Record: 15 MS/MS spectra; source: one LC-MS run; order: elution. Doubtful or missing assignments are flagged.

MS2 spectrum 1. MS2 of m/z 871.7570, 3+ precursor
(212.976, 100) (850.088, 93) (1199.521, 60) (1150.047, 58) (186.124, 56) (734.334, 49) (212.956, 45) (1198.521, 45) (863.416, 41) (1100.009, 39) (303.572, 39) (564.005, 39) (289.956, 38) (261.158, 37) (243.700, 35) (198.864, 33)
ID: GKQTM(+15.99)QVDEHPRPQTTMEQLNK as its M+1 isotope
Conf.: 45%
Alternatives: GKQTMQVDEHPRPQTTM(+15.99)EQLNK as its M+1 isotope, probability 10%
Positional isomers that this scan does not fully resolve.
Annotation, taking the likeliest candidate:
- y2, 261.158
- y7, 863.416
- y19^2, 1150.047
- b2, 186.124
- parent-64^3, 850.088

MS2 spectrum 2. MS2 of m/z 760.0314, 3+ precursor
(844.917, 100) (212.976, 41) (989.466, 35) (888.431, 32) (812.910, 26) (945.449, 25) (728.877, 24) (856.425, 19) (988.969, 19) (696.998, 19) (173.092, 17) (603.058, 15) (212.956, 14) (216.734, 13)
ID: TAQSNSPAPASAM(+15.99)AGKEEGLSTR as its M+1 isotope
Conf.: 60%
Annotation:
- y17^2, 844.917
- y18^2, 888.431
- y19^2, 945.449
- y20^2, 988.969
- b2, 173.092
- y20^2 iso1, 989.466

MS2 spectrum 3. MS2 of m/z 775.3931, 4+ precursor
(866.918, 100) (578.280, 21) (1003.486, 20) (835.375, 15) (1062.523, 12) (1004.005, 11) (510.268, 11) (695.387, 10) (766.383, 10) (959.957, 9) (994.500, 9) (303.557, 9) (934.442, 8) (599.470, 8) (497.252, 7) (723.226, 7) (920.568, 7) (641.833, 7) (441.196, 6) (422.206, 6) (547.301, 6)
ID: GKPQANVPSNVSSVPGGSGVSKEVGETSQEGK as its M+1 isotope
Conf.: 55%
Annotation:
- y8, 835.375
- y9, 934.442
- y18^2, 866.918
- y18^3, 578.280
- y20^2, 959.957
- y21^2, 1003.486
- b7, 695.387
- b10^2, 497.252
- int PQANV, 510.268

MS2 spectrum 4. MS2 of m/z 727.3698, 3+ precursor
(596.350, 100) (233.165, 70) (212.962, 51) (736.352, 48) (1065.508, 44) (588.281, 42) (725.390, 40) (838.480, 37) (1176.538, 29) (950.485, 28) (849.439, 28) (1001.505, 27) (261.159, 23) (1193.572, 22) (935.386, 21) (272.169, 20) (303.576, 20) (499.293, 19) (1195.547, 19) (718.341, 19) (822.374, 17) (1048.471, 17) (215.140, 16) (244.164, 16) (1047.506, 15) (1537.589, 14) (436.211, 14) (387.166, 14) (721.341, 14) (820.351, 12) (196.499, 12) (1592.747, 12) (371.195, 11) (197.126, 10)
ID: YKVSFEVSDASQLEPVQPR as its M+1 isotope
Conf.: 80%
Alternatives: YKVSFEVSDASQ(+0.98)LEPVQPR, probability 10%
The 1 Da shift has two readings: isotope or deamidation.
Annotation, taking the likeliest candidate:
- y2, 272.169
- y4, 499.293
- y5, 596.350
- y6, 725.390
- y7, 838.480
- b6-18, 736.352
- b11-18, 1195.547

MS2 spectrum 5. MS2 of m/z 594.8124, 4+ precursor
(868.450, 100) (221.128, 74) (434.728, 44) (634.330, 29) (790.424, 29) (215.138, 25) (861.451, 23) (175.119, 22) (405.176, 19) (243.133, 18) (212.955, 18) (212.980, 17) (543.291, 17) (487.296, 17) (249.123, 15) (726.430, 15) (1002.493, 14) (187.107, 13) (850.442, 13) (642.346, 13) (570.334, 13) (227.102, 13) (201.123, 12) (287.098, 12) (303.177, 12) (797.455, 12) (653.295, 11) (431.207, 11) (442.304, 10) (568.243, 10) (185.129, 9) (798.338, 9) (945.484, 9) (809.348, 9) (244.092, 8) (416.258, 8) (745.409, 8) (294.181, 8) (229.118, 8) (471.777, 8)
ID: TKVIESTQDLGNDLAGVM(+15.99)ALQR as its M+1 isotope
Conf.: 90%
Chemical formula: C99H171N29O36S; Calculated mass: 2374.2162 Da; Order not shown by the fragments: T1-I4, E5-D9, L10-L14, G16-V17
Annotation:
- y1, 175.119
- y2, 303.177
- y3, 416.258
- y4, 487.296
- y5, 634.330
- y7, 790.424
- y8, 861.451
- b4, 442.304
- b9, 1002.493
- y5-64, 570.334
- y8-64, 797.455
- int GND, 287.098

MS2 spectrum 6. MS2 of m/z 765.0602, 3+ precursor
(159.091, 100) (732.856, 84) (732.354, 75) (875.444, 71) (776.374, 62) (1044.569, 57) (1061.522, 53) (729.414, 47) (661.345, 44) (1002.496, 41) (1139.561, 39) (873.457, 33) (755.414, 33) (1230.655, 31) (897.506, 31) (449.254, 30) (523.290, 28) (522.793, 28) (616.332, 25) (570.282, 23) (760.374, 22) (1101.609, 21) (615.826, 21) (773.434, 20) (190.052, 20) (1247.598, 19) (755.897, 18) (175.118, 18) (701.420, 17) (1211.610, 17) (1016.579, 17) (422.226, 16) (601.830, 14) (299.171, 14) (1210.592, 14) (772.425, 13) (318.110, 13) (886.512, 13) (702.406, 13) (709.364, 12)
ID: AGHRPPIPAFWWVDGTGAEVK as its M+2 isotope
Conf.: 90%
Chemical formula: C108H155N29O27; Calculated mass: 2290.1647 Da; Order not shown by the fragments: A1-R4, P8-A9, G15-K21
Annotation:
- y7, 661.345
- y8, 776.374
- y9, 875.444
- y10, 1061.522
- y11, 1247.598
- b4, 422.226
- b6, 616.332
- b7, 729.414
- b9, 897.506
- b9^2, 449.254
- b10, 1044.569
- b10^2, 522.793
- b11, 1230.655
- b11^2, 615.826
- a7, 701.420
- a10, 1016.579
- immonium W, 159.091
- b10^2 iso1, 523.290

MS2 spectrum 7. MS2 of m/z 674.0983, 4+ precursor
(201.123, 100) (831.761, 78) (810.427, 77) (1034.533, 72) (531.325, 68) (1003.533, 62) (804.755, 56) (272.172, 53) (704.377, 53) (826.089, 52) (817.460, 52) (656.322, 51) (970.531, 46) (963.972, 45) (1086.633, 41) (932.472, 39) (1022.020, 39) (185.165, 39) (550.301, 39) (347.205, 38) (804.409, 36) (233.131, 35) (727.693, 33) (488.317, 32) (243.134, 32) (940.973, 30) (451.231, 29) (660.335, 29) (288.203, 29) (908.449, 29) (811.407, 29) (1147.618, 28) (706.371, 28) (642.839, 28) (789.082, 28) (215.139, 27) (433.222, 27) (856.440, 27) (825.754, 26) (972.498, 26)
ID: TVELAHVQLAW(+31.99)EHIQEM(+15.99)AATVLR
Conf.: 35%
Annotation:
- y2, 288.203
- y4, 488.317
- y9, 1034.533
- y10, 1147.618
- y11^2, 642.839
- y15^2, 908.449
- y16^2, 972.498
- y17^2, 1022.020
- y21^3, 831.761
- b2, 201.123
- y9-64, 970.531
- y16-17^2, 963.972
- int ELAH, 451.231

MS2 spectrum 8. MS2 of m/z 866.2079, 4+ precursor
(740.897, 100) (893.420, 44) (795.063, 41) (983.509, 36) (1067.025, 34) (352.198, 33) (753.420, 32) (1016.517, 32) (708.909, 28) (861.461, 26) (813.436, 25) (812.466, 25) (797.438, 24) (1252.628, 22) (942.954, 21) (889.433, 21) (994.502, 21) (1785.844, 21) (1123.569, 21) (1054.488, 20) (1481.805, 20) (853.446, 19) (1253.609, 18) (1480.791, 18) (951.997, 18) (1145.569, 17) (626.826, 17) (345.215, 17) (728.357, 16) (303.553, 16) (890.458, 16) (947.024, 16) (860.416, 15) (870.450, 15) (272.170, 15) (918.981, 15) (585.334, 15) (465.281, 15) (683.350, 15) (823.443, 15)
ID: QAAEGILKAEEEILEDQLPM(+15.99)QNLKPAPVQNK as its M+1 isotope
Conf.: 60%
Annotation:
- y5, 585.334
- y7, 753.420
- y13, 1480.791
- y13^2, 740.897
- y14^2, 797.438
- y15^2, 861.461
- y16^2, 918.981
- y17^2, 983.509
- b10-17, 994.502
- b11-17, 1123.569
- b13-17^2, 683.350
- y13 iso1, 1481.805

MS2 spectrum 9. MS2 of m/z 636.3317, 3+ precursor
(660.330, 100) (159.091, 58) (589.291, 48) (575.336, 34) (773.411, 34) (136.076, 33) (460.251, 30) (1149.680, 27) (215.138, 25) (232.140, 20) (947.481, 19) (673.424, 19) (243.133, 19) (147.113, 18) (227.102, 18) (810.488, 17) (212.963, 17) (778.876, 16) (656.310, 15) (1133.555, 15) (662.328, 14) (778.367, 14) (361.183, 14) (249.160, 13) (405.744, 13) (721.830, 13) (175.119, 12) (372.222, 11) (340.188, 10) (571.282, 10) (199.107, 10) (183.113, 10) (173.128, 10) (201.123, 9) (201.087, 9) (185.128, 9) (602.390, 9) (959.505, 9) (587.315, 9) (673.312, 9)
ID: LETQKFEAWLAEVEGR as its M+1 isotope
Conf.: 99%
Chemical formula: C86H132N22O27; Calculated mass: 1904.9632 Da; Order not shown by the fragments: L1-E2, T3-A8
Annotation:
- y1, 175.119
- y2, 232.140
- y3, 361.183
- y4, 460.251
- y5, 589.291
- y6, 660.330
- y7, 773.411
- y8, 959.505
- b2, 243.133
- b8, 947.481
- b9, 1133.555
- y5-18, 571.282
- a2, 215.138
- int LA, 185.128
- int EA, 201.087
- immonium W, 159.091

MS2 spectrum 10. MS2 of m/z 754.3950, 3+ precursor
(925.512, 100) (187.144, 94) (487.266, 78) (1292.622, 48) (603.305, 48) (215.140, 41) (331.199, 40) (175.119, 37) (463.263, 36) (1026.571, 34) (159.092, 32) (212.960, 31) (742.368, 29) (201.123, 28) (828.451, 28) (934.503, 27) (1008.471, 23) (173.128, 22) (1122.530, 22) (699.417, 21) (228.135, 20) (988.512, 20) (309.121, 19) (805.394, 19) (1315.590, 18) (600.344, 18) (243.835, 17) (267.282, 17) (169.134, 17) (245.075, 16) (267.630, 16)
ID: EDFKRELDSITPEVLPGWK as its M+2 isotope
Conf.: 99%
Chemical formula: C103H159N25O32; Calculated mass: 2258.1583 Da; Order not shown by the fragments: E1-D2, K4-E6, L7-I10, P16-K19
Annotation:
- y4, 487.266
- y5, 600.344
- y6, 699.417
- y7, 828.451
- y8, 925.512
- y8^2, 463.263
- y9, 1026.571
- y16^2, 934.503
- b2, 245.075
- b6, 805.394
- int SI-28, 173.128
- int IT-28, 187.144
- int SI, 201.123
- int IT, 215.140
- immonium W, 159.092

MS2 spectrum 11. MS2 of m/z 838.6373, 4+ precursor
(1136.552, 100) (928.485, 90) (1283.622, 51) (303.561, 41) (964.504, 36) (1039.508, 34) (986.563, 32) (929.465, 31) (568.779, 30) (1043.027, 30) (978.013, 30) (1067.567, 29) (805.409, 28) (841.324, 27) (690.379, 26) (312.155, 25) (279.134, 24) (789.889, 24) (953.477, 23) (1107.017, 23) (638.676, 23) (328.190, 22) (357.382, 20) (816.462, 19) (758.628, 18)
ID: GMHEM(+15.99)GVTPDQETYVNYVFPSFDSIESVR as its M+1 isotope
Conf.: 30%
Alternatives: GM(+15.99)HEMGVTPDQETYVNYVFPSFDSIESVR as its M+1 isotope, probability 25%
Positional isomers that this scan does not fully resolve.
Annotation, taking the likeliest candidate:
- y6, 690.379
- y7, 805.409
- y9, 1039.508
- y10, 1136.552
- y10^2, 568.779
- y11, 1283.622
- b8-18, 841.324

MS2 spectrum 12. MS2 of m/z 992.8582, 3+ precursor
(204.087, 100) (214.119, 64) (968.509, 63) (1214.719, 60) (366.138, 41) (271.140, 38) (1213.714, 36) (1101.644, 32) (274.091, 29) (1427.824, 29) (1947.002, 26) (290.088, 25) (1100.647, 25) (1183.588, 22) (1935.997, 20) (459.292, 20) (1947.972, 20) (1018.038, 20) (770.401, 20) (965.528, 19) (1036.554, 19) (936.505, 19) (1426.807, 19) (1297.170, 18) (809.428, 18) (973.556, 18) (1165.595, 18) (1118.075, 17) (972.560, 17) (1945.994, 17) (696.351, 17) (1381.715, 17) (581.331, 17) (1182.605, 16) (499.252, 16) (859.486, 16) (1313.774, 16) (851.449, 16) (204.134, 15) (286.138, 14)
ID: NVGLDIEAEVPAVKDM(+15.99)LEAGVLDTYLGK as its M+1 isotope
Conf.: 90%
Chemical formula: C131H215N31O45S; Calculated mass: 2974.5209 Da; Order not shown by the fragments: N1-V2, L4-D5, A8-E9, P11-L17, G20-V21, T24-L26, G27-K28
Annotation:
- y2, 204.134
- y5, 581.331
- y6, 696.351
- y7, 809.428
- y9, 965.528
- y10, 1036.554
- y11, 1165.595
- y18, 1935.997
- y18^2, 968.509
- y19^2, 1018.038
- y21^2, 1118.075
- y22^2, 1182.605
- y26^2, 1381.715
- b2, 214.119
- b3, 271.140
- b5, 499.252
- y18-64^2, 936.505
- b19-64, 1947.002
- int GLD, 286.138

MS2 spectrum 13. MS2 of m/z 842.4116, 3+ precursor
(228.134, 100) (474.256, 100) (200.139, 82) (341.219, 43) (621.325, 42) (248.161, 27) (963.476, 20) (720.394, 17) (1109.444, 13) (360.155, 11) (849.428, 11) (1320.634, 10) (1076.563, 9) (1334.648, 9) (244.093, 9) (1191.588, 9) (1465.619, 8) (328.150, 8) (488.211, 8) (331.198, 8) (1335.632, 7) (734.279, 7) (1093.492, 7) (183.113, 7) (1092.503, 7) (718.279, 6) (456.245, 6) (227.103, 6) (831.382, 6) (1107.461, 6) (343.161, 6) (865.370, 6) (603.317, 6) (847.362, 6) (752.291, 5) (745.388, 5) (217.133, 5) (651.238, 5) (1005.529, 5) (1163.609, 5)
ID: NIIPFDQM(+31.99)TIEDLNEVFPETK
Conf.: 80%
Annotation:
- y2, 248.161
- y4, 474.256
- y5, 621.325
- y6, 720.394
- y7, 849.428
- y8, 963.476
- y9, 1076.563
- y10, 1191.588
- y11, 1320.634
- b2, 228.134
- b3, 341.219
- b9, 1092.503
- y4-18, 456.245
- y5-18, 603.317
- a2, 200.139
- int PE, 227.103
- int DQ, 244.093
- int PET, 328.150
- int DLN, 343.161
- int PFD, 360.155
- int PFDQ, 488.211
- int PFDQM(+31.99)T, 752.291

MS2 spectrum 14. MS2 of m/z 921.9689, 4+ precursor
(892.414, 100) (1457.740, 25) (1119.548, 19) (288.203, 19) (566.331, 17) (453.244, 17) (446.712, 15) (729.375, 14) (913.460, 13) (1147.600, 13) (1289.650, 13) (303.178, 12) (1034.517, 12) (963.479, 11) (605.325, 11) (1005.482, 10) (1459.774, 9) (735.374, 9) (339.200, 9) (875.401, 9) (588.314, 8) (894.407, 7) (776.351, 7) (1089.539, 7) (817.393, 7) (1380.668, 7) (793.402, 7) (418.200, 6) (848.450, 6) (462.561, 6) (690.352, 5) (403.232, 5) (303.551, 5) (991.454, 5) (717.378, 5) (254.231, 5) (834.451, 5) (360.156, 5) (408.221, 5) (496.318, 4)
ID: DKFLTPDFTSLDVLTFAGSGIPAGINIPNYDDLR as its M+2 isotope
Conf.: 90%
Chemical formula: C168H256N40O53; Calculated mass: 3681.8566 Da; Order not shown by the fragments: D1-T5, P6-D12, V13-I21, P22-A23, G24-I25, N26-I27, P28-D31, L33-R34
Annotation:
- y2, 288.203
- y3, 403.232
- y7, 892.414
- y7^2, 446.712
- y9, 1119.548
- y11, 1289.650
- y13, 1457.740
- y13^2, 729.375
- b5, 605.325
- b12, 1380.668
- y7-17, 875.401
- y18-17^2, 913.460
- b5-17, 588.314
- int GIPA, 339.200
- int PDF, 360.156
- int PAGIN, 453.244
- int PAGINI, 566.331

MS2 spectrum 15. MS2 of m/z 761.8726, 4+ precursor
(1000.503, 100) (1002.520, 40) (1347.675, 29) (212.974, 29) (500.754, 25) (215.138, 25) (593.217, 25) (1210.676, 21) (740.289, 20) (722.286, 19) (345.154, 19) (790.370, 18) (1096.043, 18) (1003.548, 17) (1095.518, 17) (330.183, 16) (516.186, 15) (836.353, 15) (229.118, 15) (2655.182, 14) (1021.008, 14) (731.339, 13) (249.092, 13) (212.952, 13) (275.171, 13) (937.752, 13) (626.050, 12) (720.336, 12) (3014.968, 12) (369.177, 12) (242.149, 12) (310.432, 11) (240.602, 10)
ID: M(+15.99)TENTFIPTSDDTLISFLPLAHMFER as its M+2 isotope
Conf.: 60%
Annotation:
- y6, 790.370
- y8, 1000.503
- y8^2, 500.754
- y11, 1347.675
- b2, 249.092
- b5, 593.217
- b6, 740.289
- b6-18, 722.286
- b7-17, 836.353
- int TL, 215.138

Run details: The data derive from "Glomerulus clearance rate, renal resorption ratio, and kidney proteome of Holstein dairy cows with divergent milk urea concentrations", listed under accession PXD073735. The analysed material came from Bos taurus. Sample details: strain: German Holstein; material: kidney cortex and medulla; medium: total mixed ration, 15% crude protein. The protein sample was treated with trypsin for digestion. Acquisition was done on Q Exactive HF.